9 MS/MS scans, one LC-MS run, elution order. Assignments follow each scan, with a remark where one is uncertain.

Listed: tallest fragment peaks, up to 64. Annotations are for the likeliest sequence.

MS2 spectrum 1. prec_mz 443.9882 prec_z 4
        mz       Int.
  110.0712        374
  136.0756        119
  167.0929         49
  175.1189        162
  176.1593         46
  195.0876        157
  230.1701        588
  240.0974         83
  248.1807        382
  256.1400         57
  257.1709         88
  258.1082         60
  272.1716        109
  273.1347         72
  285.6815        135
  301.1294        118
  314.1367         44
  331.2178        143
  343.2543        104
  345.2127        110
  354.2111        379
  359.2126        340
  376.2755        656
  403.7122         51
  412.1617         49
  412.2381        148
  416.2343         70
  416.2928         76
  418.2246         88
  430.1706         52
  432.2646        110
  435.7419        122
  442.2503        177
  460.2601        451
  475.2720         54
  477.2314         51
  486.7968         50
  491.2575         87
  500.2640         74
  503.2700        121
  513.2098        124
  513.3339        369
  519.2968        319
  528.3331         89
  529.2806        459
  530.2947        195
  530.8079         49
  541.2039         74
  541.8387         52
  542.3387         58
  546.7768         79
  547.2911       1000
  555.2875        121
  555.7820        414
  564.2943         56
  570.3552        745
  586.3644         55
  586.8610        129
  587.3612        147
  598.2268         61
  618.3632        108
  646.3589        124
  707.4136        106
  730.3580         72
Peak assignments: 376.28 y(1); 513.33 y(2); 257.17 y(2)^2; 570.36 y(3); 285.68 y(3)^2; 707.41 y(4); 354.21 y(4)^2; 435.74 y(5)^2; 500.26 y(6)^2; 564.29 y(7)^2; 359.21 b(1); 460.26 b(2); 547.29 b(3); 646.36 b(4); 491.26 y(6)-18^2; 555.29 y(7)-18^2; 555.78 y(7)-17^2; 442.25 b(2)-18; 529.28 b(3)-18; 331.22 a(1); 432.26 a(2); 519.30 a(3); 618.36 a(4); 167.09 internal-HG-28; 195.09 internal-HG; 240.10 internal-QE-18; 258.11 internal-QE; 273.13 internal-YH-28; 301.13 internal-YH; 412.16 internal-EYH-18; 430.17 internal-EYH; 110.07 Imm-H; 136.08 Imm-Y; 230.17 tag ion
Proposed sequence: (tmt)-ETSVQEYHGHK(tmt)
Match confidence: 99%
PTMs: a TMT 6/10/11-plex tag on the N-terminus and a TMT 6/10/11-plex tag on K11
Precursor error: -1.2 ppm
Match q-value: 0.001
Protein: Prolyl endopeptidase (Prep, Q9QUR6)
Position in protein: 13-23
Precursor neutral mass: 1771.924 Da

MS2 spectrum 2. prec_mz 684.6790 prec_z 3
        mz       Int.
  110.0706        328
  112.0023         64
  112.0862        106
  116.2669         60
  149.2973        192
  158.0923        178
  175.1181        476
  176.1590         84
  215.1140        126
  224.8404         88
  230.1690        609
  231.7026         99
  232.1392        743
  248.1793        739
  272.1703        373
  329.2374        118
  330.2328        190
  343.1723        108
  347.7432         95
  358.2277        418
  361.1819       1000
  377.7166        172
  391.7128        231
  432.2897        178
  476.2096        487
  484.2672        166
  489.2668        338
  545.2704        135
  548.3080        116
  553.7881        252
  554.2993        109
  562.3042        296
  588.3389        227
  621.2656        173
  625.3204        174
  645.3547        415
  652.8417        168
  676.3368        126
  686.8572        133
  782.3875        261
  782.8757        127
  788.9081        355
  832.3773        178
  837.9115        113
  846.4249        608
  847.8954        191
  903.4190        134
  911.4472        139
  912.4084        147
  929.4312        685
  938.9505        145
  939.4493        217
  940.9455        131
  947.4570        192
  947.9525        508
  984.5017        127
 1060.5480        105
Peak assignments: 175.12 y(1); 232.14 y(2); 361.18 y(3); 476.21 y(4); 832.38 y(7); 929.43 y(8); 782.39 y(14)^2; 847.90 y(15)^2; 358.23 b(1); 489.27 b(2); 588.34 b(3); 645.35 b(4); 391.71 b(5)^2; 562.30 b(8)^2; 788.91 b(12)^2; 846.42 b(13)^2; 939.45 b(15)^2; 158.09 y(1)-17; 215.11 y(2)-17; 343.17 y(3)-18; 912.41 y(8)-17; 553.79 b(8)-17^2; 837.91 b(13)-17^2; 330.23 a(1); 110.07 Imm-H; 112.09 Imm-R-17; 230.17 tag ion
Proposed sequence: (tmt)-QMVGHANRPLQDDEGR
Match confidence: 99%
PTMs: a TMT 6/10/11-plex tag on the N-terminus
Precursor error: -0.9 ppm
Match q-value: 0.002
Precursor neutral mass: 2051.015 Da

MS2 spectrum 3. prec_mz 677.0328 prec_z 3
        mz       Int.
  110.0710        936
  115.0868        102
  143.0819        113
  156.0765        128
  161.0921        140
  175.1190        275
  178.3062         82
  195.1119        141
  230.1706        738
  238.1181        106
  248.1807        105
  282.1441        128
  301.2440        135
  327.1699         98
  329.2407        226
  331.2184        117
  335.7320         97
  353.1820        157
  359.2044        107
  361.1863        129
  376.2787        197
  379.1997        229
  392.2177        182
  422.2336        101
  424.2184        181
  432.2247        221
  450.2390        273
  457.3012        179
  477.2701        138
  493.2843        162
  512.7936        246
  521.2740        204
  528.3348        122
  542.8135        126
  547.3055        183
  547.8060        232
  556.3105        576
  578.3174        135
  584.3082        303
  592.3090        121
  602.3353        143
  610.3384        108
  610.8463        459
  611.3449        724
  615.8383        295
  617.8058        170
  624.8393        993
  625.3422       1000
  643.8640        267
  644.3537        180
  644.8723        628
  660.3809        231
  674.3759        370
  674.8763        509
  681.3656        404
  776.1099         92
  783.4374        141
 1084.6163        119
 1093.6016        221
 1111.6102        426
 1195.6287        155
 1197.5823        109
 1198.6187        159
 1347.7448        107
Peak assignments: 161.09 y(2); 584.31 y(7); 681.37 y(8); 783.44 b(5); 392.22 b(5)^2; 477.27 b(7)^2; 512.79 b(8)^2; 1111.61 b(9); 556.31 b(9)^2; 624.84 b(10)^2; 1347.74 b(11); 674.38 b(11)^2; 143.08 y(2)-18; 450.24 y(10)-18^2; 1093.60 b(9)-18; 547.31 b(9)-18^2; 615.84 b(10)-18^2; 282.14 internal-PPS; 327.17 internal-PSAA; 353.18 internal-PPSA; 379.20 internal-PPPS; 424.22 internal-PPSAA; 521.27 internal-PPPSAA; 110.07 Imm-H; 230.17 tag ion; 547.81 b(9)-18^2 isotope; 625.34 b(10)^2 isotope; 674.88 b(11)^2 isotope
Proposed sequence: (tmt)-NRPADVAASHVPPPSAAAA isolated at M+1
Match confidence: 90%
PTMs: a TMT 6/10/11-plex tag on the N-terminus
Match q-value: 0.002
Protein: Phospholipid transfer protein (Pltp, P55065)
Position in protein: 475-493
Precursor neutral mass: 2028.077 Da (M+1 peak)

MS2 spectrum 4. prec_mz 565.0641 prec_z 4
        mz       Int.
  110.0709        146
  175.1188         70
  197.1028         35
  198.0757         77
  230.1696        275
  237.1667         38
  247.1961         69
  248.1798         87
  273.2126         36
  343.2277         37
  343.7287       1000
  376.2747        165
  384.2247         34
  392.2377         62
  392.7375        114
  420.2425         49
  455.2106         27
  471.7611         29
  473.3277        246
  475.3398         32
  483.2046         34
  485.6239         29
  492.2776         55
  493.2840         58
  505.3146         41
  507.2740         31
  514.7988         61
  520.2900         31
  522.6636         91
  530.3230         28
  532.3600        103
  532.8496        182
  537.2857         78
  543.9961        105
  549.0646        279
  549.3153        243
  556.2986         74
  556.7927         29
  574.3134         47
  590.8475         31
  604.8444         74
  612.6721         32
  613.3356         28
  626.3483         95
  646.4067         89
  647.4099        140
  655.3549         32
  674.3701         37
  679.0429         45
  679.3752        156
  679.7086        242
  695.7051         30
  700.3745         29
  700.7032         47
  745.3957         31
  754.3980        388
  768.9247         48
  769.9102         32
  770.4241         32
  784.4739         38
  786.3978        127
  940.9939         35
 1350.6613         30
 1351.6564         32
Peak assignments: 376.27 y(1); 473.33 y(2); 237.17 y(2)^2; 343.73 y(4)^2; 493.28 y(7)^2; 613.34 y(12)^3; 420.24 b(1); 507.27 b(2); 786.40 b(9)^2; 392.24 y(5)-18^2; 626.35 a(3); 549.06 prec-64^4; 230.17 tag ion; 549.32 prec-64^4 isotope
Proposed sequence: (tmt)-W(kyn)SFM(ox)NK(tmt)PSDGRPK(tmt)
Match confidence: 90%
PTMs: a TMT 6/10/11-plex tag on the N-terminus, oxidation to kynurenine on W1, oxidation on M4, a TMT 6/10/11-plex tag on K6 and a TMT 6/10/11-plex tag on K13
Precursor error: -0.9 ppm
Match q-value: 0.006
Precursor neutral mass: 2256.227 Da

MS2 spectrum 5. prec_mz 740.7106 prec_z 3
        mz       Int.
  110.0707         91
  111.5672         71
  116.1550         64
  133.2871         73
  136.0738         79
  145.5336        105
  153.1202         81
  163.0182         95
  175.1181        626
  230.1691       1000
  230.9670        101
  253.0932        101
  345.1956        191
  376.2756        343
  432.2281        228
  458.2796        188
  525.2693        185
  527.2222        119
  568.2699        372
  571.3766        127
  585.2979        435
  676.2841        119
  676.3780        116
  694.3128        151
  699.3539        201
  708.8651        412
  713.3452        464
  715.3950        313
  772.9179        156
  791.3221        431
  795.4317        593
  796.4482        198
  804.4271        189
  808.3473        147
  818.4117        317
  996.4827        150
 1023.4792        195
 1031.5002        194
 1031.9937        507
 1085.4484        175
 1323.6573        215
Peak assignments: 175.12 y(1); 585.30 y(5); 795.43 y(7); 715.40 y(10)^2; 772.92 y(11)^2; 432.23 b(2); 791.32 b(5); 713.35 b(8)^2; 818.41 b(10)^2; 568.27 y(5)-17; 230.17 tag ion
Proposed sequence: (tmt)-SDEDDW(kyn)SK(tmt)PLPPSER
Match confidence: 40%
Other candidates: anything else (60%)
Precursor neutral mass: 2219.110 Da

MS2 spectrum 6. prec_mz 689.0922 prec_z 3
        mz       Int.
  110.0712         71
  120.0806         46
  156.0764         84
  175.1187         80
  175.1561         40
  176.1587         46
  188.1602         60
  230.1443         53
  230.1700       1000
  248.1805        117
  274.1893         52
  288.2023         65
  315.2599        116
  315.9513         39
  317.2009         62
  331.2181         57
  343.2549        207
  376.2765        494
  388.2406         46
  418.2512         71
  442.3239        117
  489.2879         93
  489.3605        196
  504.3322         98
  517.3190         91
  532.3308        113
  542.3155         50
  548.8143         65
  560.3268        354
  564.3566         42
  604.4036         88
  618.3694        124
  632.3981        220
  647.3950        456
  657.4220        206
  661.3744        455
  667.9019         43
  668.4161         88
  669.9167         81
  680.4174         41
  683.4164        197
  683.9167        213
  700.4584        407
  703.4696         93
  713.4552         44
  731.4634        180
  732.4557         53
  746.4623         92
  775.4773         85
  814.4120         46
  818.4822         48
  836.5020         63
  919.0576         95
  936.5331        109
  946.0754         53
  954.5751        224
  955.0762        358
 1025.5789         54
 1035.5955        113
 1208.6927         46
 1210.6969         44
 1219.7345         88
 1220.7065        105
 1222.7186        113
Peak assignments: 376.28 y(1); 504.33 y(2); 700.46 y(4); 667.90 y(7)^2; 317.20 b(1); 418.25 b(2); 517.32 b(3); 618.37 b(4); 731.46 b(5); 818.48 b(6); 683.42 b(8)^2; 836.50 b(11)-18^2; 230.17 tag ion; 683.92 b(8)^2 isotope
Proposed sequence: (tmt)-STVTLSW(kyn)K(tmt)PVQK(tmt)
Match confidence: 90%
PTMs: a TMT 6/10/11-plex tag on the N-terminus, oxidation to kynurenine on W7, a TMT 6/10/11-plex tag on K8 and a TMT 6/10/11-plex tag on K12
Precursor error: -0.2 ppm
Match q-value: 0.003
Precursor neutral mass: 2064.255 Da

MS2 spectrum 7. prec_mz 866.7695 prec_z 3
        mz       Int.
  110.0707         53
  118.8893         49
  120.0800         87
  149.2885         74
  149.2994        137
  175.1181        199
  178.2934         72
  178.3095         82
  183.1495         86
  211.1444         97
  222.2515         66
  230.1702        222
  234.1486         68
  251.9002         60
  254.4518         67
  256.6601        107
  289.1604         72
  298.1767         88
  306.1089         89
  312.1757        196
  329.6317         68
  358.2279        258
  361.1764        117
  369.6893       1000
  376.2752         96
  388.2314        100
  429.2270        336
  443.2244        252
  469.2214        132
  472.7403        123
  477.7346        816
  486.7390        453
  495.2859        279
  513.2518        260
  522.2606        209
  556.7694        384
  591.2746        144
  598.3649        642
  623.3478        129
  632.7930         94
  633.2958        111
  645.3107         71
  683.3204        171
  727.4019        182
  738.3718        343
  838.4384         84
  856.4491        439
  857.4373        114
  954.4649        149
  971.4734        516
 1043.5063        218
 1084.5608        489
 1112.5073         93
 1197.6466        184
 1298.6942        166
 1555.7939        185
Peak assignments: 175.12 y(1); 289.16 y(2); 388.23 y(3); 598.36 y(5); 727.40 y(6); 856.45 y(7); 971.47 y(8); 1084.56 y(9); 1197.65 y(10); 1298.69 y(11); 1555.79 y(14); 857.44 y(16)^2; 358.23 b(1); 495.29 b(2); 623.35 b(3); 312.18 b(3)^2; 738.37 b(4); 369.69 b(4)^2; 443.22 b(5)^2; 486.74 b(6)^2; 1043.51 b(7); 522.26 b(7)^2; 556.77 b(8)^2; 838.44 y(7)-18; 361.18 b(4)-17^2; 954.46 b(6)-18; 477.73 b(6)-18^2; 513.25 b(7)-18^2; 591.27 b(9)-18^2; 183.15 internal-PI-28; 211.14 internal-PI; 110.07 Imm-H; 120.08 Imm-F; 230.17 tag ion
Proposed sequence: (tmt)-QHQDFSAS(-h2o)STTILDEEPIVNR
Match confidence: 70%
Other candidates: (tmt)-QHQDFSASS(-h2o)TTILDEEPIVNR (10%); (tmt)-QHQDFS(-h2o)ASSTTILDEEPIVNR (5%)
Protein: U4/U6.U5 tri-snRNP-associated protein 1 (Sart1, Q9Z315)
Position in protein: 622-642
Precursor neutral mass: 2597.287 Da

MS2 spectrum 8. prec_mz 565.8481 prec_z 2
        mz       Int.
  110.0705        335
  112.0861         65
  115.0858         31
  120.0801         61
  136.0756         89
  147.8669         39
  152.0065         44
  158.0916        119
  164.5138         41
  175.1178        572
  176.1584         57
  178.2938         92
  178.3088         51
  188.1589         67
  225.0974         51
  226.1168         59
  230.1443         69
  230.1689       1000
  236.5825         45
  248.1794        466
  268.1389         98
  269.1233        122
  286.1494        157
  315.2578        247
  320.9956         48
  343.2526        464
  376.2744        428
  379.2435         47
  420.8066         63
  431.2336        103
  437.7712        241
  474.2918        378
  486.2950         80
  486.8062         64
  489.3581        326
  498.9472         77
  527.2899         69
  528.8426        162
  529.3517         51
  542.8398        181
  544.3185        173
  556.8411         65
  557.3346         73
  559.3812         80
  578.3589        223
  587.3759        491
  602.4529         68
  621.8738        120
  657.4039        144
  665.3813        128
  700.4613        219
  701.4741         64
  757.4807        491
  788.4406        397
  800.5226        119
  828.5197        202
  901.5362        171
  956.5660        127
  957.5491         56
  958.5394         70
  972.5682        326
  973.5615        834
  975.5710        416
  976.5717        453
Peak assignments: 175.12 y(1); 431.23 y(4); 544.32 y(5); 657.40 y(6); 788.44 y(7); 343.25 b(1); 474.29 b(2); 587.38 b(3); 700.46 b(4); 757.48 b(5); 828.52 b(6); 956.57 b(7); 158.09 y(1)-17; 286.15 y(2)-17; 527.29 y(5)-17; 315.26 a(1); 559.38 a(3); 800.52 a(6); 556.84 prec-18^2; 557.33 prec-17^2; 112.09 Imm-R-17; 230.17 tag ion
Proposed sequence: (tmt)-IMLLGAQR
Match confidence: 99%
PTMs: a TMT 6/10/11-plex tag on the N-terminus
Precursor error: -2.5 ppm
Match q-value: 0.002
Precursor neutral mass: 1129.682 Da

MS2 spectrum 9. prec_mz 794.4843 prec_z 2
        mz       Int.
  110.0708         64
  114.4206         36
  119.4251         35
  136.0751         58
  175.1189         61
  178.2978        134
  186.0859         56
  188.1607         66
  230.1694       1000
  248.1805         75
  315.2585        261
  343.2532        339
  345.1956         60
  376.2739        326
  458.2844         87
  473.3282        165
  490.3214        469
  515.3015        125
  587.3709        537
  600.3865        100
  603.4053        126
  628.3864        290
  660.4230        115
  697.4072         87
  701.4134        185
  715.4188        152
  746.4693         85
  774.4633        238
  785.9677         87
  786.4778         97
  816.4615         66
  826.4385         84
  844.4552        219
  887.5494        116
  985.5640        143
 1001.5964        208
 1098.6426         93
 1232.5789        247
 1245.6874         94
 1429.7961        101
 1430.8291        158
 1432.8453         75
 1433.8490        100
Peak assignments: 376.27 y(1); 587.37 y(3); 701.41 y(4); 985.56 y(7); 343.25 b(1); 490.32 b(2); 603.41 b(3); 660.42 b(4); 774.46 b(5); 887.55 b(6); 1001.60 b(7); 1098.64 b(8); 315.26 a(1); 746.47 a(5); 785.97 prec-17^2; 230.17 tag ion
Proposed sequence: (tmt)-LFIGNLNPNK(tmt)
Match confidence: 99%
PTMs: a TMT 6/10/11-plex tag on the N-terminus and a TMT 6/10/11-plex tag on K10
Precursor error: -0.6 ppm
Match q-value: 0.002
Protein: Nucleolin (Ncl, P09405)
Position in protein: 311-320
Precursor neutral mass: 1586.954 Da

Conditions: The study's record names Homo sapiens and Mus musculus. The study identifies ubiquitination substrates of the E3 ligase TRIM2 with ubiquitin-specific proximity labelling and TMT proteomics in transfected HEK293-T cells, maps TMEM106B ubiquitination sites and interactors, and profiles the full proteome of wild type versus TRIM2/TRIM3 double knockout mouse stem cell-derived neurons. The enzyme used for digestion was trypsin. Fragmentation = HCD.